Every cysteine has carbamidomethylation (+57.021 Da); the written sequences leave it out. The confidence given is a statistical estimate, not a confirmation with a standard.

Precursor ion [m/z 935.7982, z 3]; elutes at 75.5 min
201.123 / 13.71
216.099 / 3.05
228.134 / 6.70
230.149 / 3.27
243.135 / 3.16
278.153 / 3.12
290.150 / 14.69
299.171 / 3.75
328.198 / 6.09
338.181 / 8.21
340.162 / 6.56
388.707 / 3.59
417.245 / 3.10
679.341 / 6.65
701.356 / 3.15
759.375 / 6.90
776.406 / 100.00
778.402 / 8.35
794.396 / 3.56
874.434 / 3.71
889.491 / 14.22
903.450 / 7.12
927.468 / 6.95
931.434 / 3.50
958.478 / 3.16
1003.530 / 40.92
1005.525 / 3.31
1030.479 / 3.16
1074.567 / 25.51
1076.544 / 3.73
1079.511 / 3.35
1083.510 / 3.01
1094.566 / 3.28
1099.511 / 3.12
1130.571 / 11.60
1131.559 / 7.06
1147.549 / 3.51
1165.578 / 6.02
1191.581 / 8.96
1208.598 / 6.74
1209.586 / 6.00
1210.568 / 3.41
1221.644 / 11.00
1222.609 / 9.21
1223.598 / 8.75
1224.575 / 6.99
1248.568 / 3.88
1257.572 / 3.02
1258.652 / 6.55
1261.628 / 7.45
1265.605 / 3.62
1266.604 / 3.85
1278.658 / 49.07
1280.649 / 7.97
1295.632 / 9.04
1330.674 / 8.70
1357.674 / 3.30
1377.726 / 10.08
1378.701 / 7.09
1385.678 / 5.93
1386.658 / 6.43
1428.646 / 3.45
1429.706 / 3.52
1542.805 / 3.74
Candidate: KYGDTTK(+43.01)ELEGYVGFANLPNQVYR, probability 20% or K(+43.01)YGDTTKELEGYVGFANLPNQVYR, probability 15% or other, probability 65%
Positional isomers that this scan does not fully resolve.
Precursor neutral mass: 2804.373 Da
Explained peaks, assuming the first:
201.123 / 13.71 unassigned
216.099 / 3.05 unassigned
228.134 / 6.70 internal-NL
230.149 / 3.27 unassigned
243.135 / 3.16 internal-EL
278.153 / 3.12 unassigned
290.150 / 14.69 unassigned
299.171 / 3.75 internal-ANL
328.198 / 6.09 unassigned
338.181 / 8.21 y2
340.162 / 6.56 internal-PNQ
388.707 / 3.59 y6^2
417.245 / 3.10 unassigned
679.341 / 6.65 y5
701.356 / 3.15 unassigned
759.375 / 6.90 y6-17
776.406 / 100.00 y6
778.402 / 8.35 unassigned
794.396 / 3.56 unassigned
874.434 / 3.71 unassigned
889.491 / 14.22 y7
903.450 / 7.12 unassigned
927.468 / 6.95 unassigned
931.434 / 3.50 unassigned
958.478 / 3.16 unassigned
1003.530 / 40.92 y8
1005.525 / 3.31 unassigned
1030.479 / 3.16 unassigned
1074.567 / 25.51 y9
1076.544 / 3.73 unassigned
1079.511 / 3.35 unassigned
1083.510 / 3.01 unassigned
1094.566 / 3.28 unassigned
1099.511 / 3.12 unassigned
1130.571 / 11.60 unassigned
1131.559 / 7.06 unassigned
1147.549 / 3.51 unassigned
1165.578 / 6.02 unassigned
1191.581 / 8.96 unassigned
1208.598 / 6.74 b10
1209.586 / 6.00 unassigned
1210.568 / 3.41 unassigned
1221.644 / 11.00 y10
1222.609 / 9.21 unassigned
1223.598 / 8.75 unassigned
1224.575 / 6.99 unassigned
1248.568 / 3.88 b11-17
1257.572 / 3.02 unassigned
1258.652 / 6.55 unassigned
1261.628 / 7.45 y11-17
1265.605 / 3.62 b11
1266.604 / 3.85 b11 isotope
1278.658 / 49.07 y11
1280.649 / 7.97 unassigned
1295.632 / 9.04 unassigned
1330.674 / 8.70 unassigned
1357.674 / 3.30 unassigned
1377.726 / 10.08 y12
1378.701 / 7.09 unassigned
1385.678 / 5.93 unassigned
1386.658 / 6.43 unassigned
1428.646 / 3.45 b12
1429.706 / 3.52 unassigned
1542.805 / 3.74 unassigned

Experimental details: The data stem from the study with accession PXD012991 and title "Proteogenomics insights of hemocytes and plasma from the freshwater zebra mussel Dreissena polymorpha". The sample was prepared from Dreissena polymorpha. Digestion protease: trypsin. Mass spectrometer: Q Exactive.